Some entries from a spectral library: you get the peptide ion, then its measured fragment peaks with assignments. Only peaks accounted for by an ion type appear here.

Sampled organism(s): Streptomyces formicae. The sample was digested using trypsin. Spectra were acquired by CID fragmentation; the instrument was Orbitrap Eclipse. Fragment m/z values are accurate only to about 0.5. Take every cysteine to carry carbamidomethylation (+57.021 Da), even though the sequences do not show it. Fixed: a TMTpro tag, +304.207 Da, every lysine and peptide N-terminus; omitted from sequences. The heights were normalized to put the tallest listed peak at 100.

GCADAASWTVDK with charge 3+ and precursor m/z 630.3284
425.74 3 b6^2
451.36 20 y1
452.39 2 y1+i
476.82 4 y5^2
548.37 6 y2-H2O
553.25 19 b8-H2O^2
562.27 4 b8^2
565.35 6 a3
566.38 86 y2
567.31 15 y2+i
604.01 53 b9-H2O^2
612.75 34 b9^2
653.33 100 b10-H2O^2
665.47 18 y3
719.85 3 b11^2
766.53 12 y4
767.39 6 y4+i
850.45 8 b6
851.35 2 b6+i
919.44 5 b7-H2O
937.43 6 b7
Chance of being right: 99%

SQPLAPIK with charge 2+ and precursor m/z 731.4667
392.21 13 b1
451.33 29 y1
492.31 5 a2
502.36 9 b2-H2O
520.33 54 b2
521.34 3 b2+i
564.33 4 y2
661.52 100 y3
662.44 10 y3+i
702.45 15 a4
722.45 11 prec-H2O^2
801.49 77 b5
802.39 12 b5+i
845.59 3 y5
942.67 71 y6
943.65 11 y6+i
1011.64 21 b7
1012.59 2 b7+i
1053.65 5 y7-NH3
1070.76 6 y7
Chance of being right: 99%

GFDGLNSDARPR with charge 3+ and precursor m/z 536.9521
175.12 4 y1
250.09 62 y4^2
272.13 12 y2
408.23 5 y7^2
482.25 3 y4-NH3
493.24 100 y9^2
499.30 10 y4
509.38 4 b2
531.33 13 prec-H2O^3
597.31 3 y5-NH3
614.35 3 y5
624.39 50 b3 or y11^2
669.39 14 b10^2
681.39 19 b4
682.38 5 b4+i
684.38 4 y6-NH3
701.36 3 y6
717.90 6 b11^2
794.48 10 b5
798.43 5 y7-NH3
985.54 3 y9
1110.52 30 b8
1111.54 9 b8+i
Chance of being right: 99%